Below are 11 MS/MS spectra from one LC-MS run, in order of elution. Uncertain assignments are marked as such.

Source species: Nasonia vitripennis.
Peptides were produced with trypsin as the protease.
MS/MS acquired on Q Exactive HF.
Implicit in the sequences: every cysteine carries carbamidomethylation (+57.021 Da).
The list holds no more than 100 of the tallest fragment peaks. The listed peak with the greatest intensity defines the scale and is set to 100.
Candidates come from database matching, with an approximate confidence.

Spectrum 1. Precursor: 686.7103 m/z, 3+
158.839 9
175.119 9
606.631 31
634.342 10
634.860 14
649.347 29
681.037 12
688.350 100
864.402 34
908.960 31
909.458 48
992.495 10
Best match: not identified
Precursor neutral mass: 2057.109 Da

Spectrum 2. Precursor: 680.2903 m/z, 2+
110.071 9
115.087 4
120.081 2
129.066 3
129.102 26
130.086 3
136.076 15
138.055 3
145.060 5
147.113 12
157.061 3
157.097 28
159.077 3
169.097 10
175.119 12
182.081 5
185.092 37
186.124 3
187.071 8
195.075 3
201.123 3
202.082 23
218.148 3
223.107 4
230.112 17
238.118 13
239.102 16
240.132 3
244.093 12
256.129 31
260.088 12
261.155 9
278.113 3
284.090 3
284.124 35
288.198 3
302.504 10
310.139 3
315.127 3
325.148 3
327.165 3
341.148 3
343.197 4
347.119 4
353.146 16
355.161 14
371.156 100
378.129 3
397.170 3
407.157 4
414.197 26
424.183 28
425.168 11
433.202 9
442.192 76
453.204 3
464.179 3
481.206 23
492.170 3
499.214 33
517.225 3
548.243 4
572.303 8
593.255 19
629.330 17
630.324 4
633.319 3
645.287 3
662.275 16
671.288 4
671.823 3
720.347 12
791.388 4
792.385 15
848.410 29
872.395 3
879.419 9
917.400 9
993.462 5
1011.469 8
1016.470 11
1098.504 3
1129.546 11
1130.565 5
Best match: not identified
Precursor neutral mass: 1358.566 Da

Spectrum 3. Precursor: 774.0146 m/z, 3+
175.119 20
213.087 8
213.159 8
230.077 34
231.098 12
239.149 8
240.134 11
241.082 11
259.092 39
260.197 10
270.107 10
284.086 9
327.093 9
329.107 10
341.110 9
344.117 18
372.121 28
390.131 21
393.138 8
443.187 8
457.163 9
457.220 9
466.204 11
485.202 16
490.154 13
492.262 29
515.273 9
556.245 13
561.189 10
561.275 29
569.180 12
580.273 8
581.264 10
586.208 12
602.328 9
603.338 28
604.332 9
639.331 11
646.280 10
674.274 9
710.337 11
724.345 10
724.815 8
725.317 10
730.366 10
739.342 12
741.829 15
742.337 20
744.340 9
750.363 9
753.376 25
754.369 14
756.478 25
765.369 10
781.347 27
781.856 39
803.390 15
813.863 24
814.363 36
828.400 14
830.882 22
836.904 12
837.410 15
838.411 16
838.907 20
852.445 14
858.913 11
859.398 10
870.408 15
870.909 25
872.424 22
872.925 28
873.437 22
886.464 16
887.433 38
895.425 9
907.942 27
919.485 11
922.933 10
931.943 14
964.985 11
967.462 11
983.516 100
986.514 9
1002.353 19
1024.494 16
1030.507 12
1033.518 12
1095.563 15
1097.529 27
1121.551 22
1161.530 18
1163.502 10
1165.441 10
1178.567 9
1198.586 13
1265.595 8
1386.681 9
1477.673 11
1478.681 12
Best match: unassigned
Precursor neutral mass: 2319.022 Da

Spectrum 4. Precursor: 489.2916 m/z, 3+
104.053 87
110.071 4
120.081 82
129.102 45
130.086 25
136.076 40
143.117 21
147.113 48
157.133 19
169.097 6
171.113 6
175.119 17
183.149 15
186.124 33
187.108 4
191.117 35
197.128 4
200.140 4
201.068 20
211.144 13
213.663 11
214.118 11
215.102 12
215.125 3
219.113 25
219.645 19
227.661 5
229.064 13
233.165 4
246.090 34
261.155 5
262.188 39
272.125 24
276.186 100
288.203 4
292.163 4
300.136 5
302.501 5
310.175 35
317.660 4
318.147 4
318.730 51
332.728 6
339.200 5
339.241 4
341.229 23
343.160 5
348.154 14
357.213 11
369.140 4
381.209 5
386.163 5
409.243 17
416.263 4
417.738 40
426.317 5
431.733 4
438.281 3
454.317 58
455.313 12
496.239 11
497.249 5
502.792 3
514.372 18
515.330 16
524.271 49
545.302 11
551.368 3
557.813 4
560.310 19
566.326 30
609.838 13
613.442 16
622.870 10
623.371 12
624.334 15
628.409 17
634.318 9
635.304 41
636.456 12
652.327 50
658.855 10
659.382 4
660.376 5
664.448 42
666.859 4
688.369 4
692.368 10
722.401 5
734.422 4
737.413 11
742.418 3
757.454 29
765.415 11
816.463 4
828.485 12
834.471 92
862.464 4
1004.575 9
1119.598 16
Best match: unidentified
Precursor neutral mass: 1464.853 Da
A peptide near this m/z would explain some peaks: MNVDGLPLKDSFK/3 at m/z 488.59, with 147.113 y1, 246.090 b2, 496.239 y4, 624.334 y5, 834.471 y7, 1004.575 y9, 1119.598 y10

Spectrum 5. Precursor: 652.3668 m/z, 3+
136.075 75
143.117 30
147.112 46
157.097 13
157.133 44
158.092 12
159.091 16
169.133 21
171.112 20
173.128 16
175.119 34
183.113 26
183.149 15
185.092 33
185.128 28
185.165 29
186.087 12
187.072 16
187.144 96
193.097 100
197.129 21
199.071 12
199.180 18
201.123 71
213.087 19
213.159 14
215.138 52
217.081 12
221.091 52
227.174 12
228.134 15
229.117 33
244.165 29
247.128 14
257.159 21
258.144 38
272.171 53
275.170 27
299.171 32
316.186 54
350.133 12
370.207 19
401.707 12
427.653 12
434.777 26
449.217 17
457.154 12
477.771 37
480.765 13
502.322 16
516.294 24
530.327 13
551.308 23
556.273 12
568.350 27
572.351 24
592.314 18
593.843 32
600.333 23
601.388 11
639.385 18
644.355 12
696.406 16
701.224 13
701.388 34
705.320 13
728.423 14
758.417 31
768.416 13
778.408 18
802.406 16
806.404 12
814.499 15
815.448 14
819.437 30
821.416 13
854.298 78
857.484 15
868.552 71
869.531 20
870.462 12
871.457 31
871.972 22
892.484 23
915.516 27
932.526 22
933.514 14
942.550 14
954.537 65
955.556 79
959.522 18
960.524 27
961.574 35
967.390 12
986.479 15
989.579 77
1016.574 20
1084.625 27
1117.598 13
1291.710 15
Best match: no confident match
Precursor neutral mass: 1954.079 Da
A peptide near this m/z would explain some peaks: GYESPAVVILEK/2 at m/z 652.86, with 147.112 y1, 221.091 b2, 350.133 b3, 502.322 y4, 601.388 y5, 868.552 y8, 1084.625 y10

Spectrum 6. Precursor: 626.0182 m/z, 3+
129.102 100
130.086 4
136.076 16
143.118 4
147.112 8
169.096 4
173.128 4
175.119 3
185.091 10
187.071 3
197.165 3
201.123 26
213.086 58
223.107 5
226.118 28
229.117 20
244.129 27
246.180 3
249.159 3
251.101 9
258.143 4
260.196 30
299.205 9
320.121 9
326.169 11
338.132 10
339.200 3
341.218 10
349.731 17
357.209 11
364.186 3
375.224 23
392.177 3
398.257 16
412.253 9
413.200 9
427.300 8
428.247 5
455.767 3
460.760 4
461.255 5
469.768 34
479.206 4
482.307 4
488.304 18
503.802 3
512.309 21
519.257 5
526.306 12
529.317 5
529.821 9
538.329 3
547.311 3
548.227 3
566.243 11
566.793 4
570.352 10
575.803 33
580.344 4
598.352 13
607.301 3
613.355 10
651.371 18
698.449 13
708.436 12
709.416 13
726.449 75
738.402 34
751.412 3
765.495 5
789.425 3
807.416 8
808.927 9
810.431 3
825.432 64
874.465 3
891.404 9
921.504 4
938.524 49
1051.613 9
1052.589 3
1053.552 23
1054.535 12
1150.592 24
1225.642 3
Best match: unknown
Precursor neutral mass: 1875.033 Da

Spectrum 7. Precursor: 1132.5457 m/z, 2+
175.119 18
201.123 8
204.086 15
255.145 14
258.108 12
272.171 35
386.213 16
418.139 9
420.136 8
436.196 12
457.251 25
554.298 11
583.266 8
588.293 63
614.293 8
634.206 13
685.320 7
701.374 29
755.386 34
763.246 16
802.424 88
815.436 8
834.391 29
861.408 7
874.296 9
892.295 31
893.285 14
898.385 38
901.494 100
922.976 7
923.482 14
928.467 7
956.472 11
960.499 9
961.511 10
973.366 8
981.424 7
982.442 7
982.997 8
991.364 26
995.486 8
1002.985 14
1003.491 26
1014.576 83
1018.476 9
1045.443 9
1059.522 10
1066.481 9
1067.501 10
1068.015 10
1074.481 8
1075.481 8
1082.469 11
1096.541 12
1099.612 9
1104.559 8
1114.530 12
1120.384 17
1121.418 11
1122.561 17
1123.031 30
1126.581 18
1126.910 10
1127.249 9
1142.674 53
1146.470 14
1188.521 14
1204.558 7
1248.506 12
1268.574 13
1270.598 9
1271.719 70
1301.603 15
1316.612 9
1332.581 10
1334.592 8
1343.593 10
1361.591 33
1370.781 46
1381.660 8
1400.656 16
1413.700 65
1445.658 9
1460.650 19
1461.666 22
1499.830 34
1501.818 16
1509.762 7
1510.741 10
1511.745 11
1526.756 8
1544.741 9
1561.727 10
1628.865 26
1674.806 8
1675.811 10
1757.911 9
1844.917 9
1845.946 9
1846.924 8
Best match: unidentified
Precursor neutral mass: 2263.077 Da
A peptide near this m/z would explain some peaks: AGECSEEEVEKIVTIMANPR/2 at m/z 1131.54, with 175.119 y1, 258.108 b3, 272.171 y2, 386.213 y3, 418.139 b4, 457.251 y4, 588.293 y5, 701.374 y6, 802.424 y7, 892.295 b8, 901.494 y8, 991.364 b9, 1014.576 y9, 1142.674 y10, 1248.506 b11, 1271.719 y11, 1361.591 b12, 1370.781 y12, 1460.650 b13, 1499.830 y13, 1628.865 y14, 1757.911 y15

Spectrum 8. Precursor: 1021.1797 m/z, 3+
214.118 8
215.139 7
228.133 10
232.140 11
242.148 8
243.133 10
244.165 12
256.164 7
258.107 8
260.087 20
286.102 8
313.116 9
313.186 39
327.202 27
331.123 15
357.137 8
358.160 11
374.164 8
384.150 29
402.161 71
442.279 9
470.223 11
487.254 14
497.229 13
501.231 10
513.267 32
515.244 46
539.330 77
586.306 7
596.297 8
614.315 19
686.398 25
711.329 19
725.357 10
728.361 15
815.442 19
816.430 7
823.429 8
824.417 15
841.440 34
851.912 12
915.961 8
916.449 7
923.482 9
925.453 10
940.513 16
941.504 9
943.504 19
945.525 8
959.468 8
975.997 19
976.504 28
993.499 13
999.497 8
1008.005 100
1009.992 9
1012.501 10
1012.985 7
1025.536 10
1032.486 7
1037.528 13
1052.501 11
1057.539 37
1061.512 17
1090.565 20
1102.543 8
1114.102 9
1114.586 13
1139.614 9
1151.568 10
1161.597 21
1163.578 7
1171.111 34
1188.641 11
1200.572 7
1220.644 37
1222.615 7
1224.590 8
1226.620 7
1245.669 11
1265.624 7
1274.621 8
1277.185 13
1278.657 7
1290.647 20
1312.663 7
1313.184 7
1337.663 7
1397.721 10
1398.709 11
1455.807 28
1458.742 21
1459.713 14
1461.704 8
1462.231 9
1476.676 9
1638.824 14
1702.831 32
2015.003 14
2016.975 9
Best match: no peptide assigned
Precursor neutral mass: 3060.517 Da

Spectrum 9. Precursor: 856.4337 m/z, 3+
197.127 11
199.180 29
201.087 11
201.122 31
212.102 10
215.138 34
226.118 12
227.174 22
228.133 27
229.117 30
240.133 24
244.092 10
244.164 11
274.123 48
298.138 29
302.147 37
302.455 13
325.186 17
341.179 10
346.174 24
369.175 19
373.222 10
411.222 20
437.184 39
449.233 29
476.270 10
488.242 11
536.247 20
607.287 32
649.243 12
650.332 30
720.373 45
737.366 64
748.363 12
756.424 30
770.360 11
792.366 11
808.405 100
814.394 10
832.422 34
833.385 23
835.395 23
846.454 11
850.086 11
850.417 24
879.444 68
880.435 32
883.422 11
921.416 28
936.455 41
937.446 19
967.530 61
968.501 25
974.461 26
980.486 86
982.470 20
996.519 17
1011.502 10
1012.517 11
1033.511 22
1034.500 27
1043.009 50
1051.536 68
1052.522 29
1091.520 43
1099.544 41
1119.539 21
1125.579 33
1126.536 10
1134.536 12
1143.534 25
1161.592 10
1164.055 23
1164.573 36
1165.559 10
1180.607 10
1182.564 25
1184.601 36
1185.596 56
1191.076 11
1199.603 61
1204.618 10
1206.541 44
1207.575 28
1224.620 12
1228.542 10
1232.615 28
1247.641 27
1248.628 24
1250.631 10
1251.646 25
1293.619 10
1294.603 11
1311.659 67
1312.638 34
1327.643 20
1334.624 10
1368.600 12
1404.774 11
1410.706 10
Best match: no reliable match
Precursor neutral mass: 2566.279 Da

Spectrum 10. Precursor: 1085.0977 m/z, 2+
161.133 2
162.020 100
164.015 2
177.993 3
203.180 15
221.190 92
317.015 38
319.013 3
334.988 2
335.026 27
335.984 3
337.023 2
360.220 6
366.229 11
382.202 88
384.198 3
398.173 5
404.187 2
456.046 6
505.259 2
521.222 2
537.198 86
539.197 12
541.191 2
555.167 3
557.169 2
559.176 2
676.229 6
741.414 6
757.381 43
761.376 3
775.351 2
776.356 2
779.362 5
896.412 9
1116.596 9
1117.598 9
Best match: not identified
Precursor neutral mass: 2168.181 Da

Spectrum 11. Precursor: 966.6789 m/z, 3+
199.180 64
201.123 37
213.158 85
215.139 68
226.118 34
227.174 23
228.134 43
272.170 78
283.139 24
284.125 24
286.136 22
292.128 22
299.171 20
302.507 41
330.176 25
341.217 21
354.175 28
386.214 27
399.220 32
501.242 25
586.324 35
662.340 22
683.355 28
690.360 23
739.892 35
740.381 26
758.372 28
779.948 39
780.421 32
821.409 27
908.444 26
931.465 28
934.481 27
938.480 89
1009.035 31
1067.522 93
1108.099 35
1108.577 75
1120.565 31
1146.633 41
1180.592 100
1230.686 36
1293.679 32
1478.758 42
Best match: unknown
Precursor neutral mass: 2897.015 Da